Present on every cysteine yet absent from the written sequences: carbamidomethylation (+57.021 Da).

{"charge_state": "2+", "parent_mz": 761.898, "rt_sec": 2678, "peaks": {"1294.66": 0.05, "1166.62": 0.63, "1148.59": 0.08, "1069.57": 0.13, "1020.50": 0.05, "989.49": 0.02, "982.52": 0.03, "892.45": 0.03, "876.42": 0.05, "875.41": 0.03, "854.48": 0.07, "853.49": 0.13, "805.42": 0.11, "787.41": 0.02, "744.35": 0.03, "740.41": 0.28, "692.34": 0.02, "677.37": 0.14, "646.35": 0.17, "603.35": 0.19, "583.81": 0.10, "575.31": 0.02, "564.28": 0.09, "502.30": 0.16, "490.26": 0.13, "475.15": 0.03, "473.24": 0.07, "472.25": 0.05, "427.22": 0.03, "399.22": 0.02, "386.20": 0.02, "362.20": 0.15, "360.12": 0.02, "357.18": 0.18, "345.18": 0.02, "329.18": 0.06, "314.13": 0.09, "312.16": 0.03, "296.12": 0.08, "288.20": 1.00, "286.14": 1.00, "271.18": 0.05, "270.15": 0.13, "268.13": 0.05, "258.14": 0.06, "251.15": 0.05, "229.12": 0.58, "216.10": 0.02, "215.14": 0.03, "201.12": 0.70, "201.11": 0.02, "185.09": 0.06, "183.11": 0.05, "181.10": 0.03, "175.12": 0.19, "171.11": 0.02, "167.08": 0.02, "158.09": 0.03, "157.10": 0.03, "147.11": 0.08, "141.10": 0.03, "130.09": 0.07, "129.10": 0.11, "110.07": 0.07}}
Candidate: DLGAPSELHLQSQK
Estimated confidence: almost certain
Modified residues: none
Elemental formula: C65H107N19O23
Calculated monoisotopic mass: 1521.7787 Da
Explained intensity: 68%
Cleavages seen: 10 of 13
Observed mass: 1521.781 Da
Ions assigned:
ion	m/z
y1+	147.11
y3+	362.20
y4+	490.26
y5+	603.35
y6+	740.41
y7+	853.49
y9+	1069.57
y10+	1166.62
y10++	583.81
b2+	229.12
b3+	286.14
b4+	357.18
y1-H2O+	129.10
y1-NH3+	130.09
y3-NH3+	345.18
y4-H2O+	472.25
y4-NH3+	473.24
b3-H2O+	268.13
a2+	201.12
a3+	258.14
a4+	329.18
int PS-CO	157.10
int PS-H2O	167.08
int LG	171.11
int PS	185.09
int QS	216.10
int LH	251.15
int PSE-H2O	296.12
int PSE	314.13
int PSEL	427.22
int PSELH	564.28
int PSELHL	677.37
imm. H	110.07

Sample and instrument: Source organism: Homo sapiens. Fragmentation by HCD.